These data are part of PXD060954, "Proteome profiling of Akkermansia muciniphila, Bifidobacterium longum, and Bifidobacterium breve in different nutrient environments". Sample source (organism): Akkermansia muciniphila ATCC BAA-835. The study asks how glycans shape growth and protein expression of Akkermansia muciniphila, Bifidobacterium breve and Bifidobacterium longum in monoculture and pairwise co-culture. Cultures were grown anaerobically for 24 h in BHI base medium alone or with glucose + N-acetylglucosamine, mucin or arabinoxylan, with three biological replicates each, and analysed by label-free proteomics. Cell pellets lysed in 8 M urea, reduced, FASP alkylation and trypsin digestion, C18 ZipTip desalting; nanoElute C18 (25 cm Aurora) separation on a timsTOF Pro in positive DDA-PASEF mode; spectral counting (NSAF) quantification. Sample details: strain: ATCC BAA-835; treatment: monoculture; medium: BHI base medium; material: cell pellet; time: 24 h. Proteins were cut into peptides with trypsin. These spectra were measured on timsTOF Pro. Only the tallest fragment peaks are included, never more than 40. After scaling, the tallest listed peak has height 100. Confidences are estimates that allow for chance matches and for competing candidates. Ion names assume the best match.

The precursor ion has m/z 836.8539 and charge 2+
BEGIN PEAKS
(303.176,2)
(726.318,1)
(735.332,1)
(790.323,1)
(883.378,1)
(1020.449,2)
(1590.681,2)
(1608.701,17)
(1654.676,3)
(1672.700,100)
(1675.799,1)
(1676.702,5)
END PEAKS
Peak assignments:
303.176 y2 +QR
883.378 y7
1020.449 y8 +H
790.323 b7
726.318 y12-NH3 2+
1672.700 parent
Proposed peptides:
  GM(+15.99)M(+15.99)STIHSYTNDQR | 0.60
Precursor neutral mass: 1671.693 Da